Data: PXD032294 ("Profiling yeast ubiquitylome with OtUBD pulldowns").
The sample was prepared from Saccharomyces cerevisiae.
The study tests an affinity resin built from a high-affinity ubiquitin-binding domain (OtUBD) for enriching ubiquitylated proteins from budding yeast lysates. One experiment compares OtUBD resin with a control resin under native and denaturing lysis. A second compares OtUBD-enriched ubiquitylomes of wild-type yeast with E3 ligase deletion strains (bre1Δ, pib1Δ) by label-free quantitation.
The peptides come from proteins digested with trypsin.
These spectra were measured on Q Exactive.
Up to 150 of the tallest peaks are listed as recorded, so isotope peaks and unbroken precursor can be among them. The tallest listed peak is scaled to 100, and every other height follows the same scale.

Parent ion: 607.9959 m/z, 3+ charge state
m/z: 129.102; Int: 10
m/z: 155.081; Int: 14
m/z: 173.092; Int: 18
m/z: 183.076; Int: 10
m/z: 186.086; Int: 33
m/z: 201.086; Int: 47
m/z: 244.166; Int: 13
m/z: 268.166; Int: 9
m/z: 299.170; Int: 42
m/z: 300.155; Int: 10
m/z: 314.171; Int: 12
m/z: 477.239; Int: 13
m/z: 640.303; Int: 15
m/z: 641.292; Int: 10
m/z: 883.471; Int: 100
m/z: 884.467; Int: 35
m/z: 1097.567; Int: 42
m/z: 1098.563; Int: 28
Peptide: EALLNALDVPLHEYPK (prob. 90%)
Theoretical neutral mass: 1820.9672 Da
Precursor mass error: -0.8 ppm
Bond coverage: 5 of 15
Order not fixed by the main ion series: E1-A2, L4-L7, D8-V9, P10-Y14, P15-K16
Peak annotations: y1-H2O = 129.102 | a2 = 173.092 | b2-H2O = 183.076 | int. NA = 186.086 | b2 = 201.086 | y2 = 244.166 | int. LNA = 299.170 | int. ALD = 300.155 | b3 = 314.171 | y7 = 883.471 | y7 isotope = 884.467 | y9 = 1097.567 | y9 isotope = 1098.563